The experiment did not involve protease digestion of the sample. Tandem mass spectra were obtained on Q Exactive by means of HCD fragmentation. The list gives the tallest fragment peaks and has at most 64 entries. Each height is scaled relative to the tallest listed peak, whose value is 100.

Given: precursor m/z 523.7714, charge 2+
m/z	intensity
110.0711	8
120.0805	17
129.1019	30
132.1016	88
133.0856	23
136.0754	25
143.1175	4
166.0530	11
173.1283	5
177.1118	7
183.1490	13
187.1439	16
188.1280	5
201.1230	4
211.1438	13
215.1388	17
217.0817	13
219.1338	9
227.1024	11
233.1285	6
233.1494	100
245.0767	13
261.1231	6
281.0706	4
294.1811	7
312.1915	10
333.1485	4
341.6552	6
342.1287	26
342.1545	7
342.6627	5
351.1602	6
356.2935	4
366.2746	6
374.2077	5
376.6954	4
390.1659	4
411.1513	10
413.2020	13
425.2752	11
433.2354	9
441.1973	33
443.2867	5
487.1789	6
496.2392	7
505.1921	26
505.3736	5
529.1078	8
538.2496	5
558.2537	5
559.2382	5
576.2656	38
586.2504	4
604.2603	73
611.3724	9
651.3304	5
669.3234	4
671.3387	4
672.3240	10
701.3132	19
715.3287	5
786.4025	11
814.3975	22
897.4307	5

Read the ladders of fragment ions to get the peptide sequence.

The precursor's neutral mass is 1045.528 Da, given m/z 523.7714 and charge 2+.

y ladder, starting at 19.018 for water plus a proton, read from the C-terminus:
y1 132.1016: +113.0838 = L/I
y2 233.1494: +101.0478 = T
y4 443.2867: +210.1373 = a gap that may be L/I + P (this step gives no order)
What remains between the final y ion and the whole peptide (MH+)? 603.25 = an unresolved gap

b ions read from the N-terminal end; the starting point is a proton (1.007):
b2 261.1231: +260.1158 = a gap that may be L/I + M(+15.99), or P + Y (this step gives no order)
b3 390.1659: +129.0428 = E
b4 505.1921: +115.0262 = D
b5 604.2603: +99.0682 = V
b6 701.3132: +97.0529 = P
b7 814.3975: +113.0843 = L/I
Spacing between the final b ion and MH+ minus water: 214.13 = a gap that may be L/I + T (this step gives no order)

Result: <gap 260.1158>EDVPLTL, incomplete where a mass is shown. Any L could be I.

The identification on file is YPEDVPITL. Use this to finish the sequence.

Gap 260.1158 -> YP (260.116)
Calculated mass 1045.533 Da; observed 1045.528 Da.

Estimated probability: 0.98
Fragment annotation:
- y1, 132.1016
- Imm-Y, 136.0754
- internal PI-CO, 183.1490
- internal PI, 211.1438
- y2-H2O, 215.1388
- internal ED-CO, 217.0817
- internal PE, 227.1024
- a2, 233.1285
- y2, 233.1494
- internal ED, 245.0767
- b2, 261.1231
- internal PIT-H2O, 294.1811
- internal PIT, 312.1915
- internal PED, 342.1287
- b3, 390.1659
- y4-H2O, 425.2752
- internal PEDV, 441.1973
- y4, 443.2867
- b4-H2O, 487.1789
- b4, 505.1921
- internal PEDVP, 538.2496
- a5, 576.2656
- b5-H2O, 586.2504
- b5, 604.2603
- internal PEDVPI, 651.3304
- b6, 701.3132
- a7, 786.4025
- b7, 814.3975
- b8-H2O, 897.4307